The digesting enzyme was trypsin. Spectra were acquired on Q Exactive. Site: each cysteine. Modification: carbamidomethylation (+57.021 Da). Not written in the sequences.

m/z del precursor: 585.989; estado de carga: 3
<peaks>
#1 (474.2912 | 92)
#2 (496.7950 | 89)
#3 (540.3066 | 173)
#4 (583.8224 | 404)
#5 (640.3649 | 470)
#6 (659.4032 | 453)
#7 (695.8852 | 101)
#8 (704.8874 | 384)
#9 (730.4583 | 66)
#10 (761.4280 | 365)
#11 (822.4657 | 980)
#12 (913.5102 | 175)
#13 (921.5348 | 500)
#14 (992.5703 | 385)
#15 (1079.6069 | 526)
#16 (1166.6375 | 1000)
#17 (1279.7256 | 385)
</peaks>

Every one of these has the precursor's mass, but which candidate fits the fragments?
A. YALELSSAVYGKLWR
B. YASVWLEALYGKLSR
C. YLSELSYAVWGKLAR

A. The counts of b and y ions that match are 13 for A, 1 for B and 0 for C.

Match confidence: 0.99
Marked peaks: 659.4032: y5, 822.4657: y6, 921.5348: y7, 992.5703: y8, 496.7950: y8^2, 1079.6069: y9, 540.3066: y9^2, 1166.6375: y10, 583.8224: y10^2, 1279.7256: y11, 640.3649: y11^2, 704.8874: y12^2, 761.4280: y13^2, 695.8852: y12-H2O^2